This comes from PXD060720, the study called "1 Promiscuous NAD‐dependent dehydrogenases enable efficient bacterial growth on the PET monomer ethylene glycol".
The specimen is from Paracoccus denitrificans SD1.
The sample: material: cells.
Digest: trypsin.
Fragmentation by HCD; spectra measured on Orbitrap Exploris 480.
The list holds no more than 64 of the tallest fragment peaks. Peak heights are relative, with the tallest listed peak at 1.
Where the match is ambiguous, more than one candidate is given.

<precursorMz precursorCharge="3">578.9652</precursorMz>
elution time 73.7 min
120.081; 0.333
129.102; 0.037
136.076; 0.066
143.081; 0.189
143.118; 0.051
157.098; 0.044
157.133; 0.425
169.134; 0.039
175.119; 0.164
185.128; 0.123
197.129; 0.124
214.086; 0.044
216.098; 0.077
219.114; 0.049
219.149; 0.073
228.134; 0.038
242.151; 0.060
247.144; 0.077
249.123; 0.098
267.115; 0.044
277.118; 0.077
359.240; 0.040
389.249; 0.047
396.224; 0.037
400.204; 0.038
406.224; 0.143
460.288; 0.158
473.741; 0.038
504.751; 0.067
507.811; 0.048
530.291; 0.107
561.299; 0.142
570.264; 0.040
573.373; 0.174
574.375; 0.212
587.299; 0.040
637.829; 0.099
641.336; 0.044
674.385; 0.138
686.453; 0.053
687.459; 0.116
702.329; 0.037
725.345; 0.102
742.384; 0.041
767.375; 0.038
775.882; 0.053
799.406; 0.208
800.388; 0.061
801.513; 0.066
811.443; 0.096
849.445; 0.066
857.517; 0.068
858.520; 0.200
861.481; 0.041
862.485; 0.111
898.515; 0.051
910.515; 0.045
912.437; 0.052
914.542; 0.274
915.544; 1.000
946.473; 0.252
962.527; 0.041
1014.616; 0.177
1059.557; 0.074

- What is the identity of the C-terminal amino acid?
  It is arginine (R).

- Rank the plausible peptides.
  AIFETNLFGTHDLTR 99%

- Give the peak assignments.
  y1 +R (175.119), y3 +LT (389.249), y5 +HD (641.336), y6 +T (742.384), y7 +G (799.406), y7^2+ (400.204), y8 +F (946.473), y8^2+ (473.741), y9 +L (1059.557), y10^2+ +N (587.299), y11^2+ +T (637.829), y13^2+ +FE (775.882), b2 +AI (185.128), y13-NH3^2+ (767.375), a2 (157.133), immonium F (120.081)

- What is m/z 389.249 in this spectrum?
  The annotation at m/z 389.249 is y3, which stands for the last 3 residues (LTR), charge 1+.